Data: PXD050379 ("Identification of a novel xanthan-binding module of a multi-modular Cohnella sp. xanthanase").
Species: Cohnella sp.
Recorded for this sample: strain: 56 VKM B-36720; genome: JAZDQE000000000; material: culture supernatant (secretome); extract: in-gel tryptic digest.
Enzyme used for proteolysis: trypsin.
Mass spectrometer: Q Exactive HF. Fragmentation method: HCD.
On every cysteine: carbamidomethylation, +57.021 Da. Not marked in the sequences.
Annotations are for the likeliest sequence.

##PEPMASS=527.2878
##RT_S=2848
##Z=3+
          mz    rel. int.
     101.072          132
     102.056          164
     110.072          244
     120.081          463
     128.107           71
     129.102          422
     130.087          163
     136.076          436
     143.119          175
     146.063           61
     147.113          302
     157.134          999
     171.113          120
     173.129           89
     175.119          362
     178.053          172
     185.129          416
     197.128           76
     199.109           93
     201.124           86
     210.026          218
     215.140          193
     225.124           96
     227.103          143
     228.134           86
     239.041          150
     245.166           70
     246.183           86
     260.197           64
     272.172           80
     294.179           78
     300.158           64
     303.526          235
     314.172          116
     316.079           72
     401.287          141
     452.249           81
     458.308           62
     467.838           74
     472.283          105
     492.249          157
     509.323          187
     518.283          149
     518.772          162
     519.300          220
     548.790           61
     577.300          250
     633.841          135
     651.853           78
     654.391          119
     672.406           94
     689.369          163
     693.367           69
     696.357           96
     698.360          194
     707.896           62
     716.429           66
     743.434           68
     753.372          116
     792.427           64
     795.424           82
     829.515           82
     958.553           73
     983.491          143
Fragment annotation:
| m/z | ion |
|---|---|
| 101.072 | Imm-Q |
| 102.056 | Imm-E |
| 110.072 | Imm-H |
| 120.081 | Imm-F |
| 129.102 | y1-H2O |
| 130.087 | y1-NH3 |
| 143.119 | internal-LG-CO |
| 147.113 | y1 |
| 157.134 | a2 |
| 171.113 | internal-LG |
| 185.129 | b2 |
| 228.134 | internal-GIG |
| 294.179 | y2 |
| 300.158 | internal-ELG |
| 314.172 | b3 |
| 492.249 | y8++ |
| 548.790 | y9++ |
| 577.300 | y10++ |
| 633.841 | y11++ |
| 654.391 | b7 |
| 689.369 | y12-H2O++ |
| 696.357 | y5 |
| 698.360 | y12++ |
| 795.424 | y6 |
| 983.491 | y8 |
Best match: AIELGIGMVHQHFK [very high]
Modified residues: none
Molecular formula: C72H114N20O18S
Theoretical neutral mass: 1578.8341 Da
Error: +4.7 ppm
Source protein: ABC transporter ATP-binding protein (KB449_10025, A0ABT6TEP6)
Location: 79-92
Precursor neutral mass: 1578.842 Da
Stretches of unproven order: A1-I2, H10-H12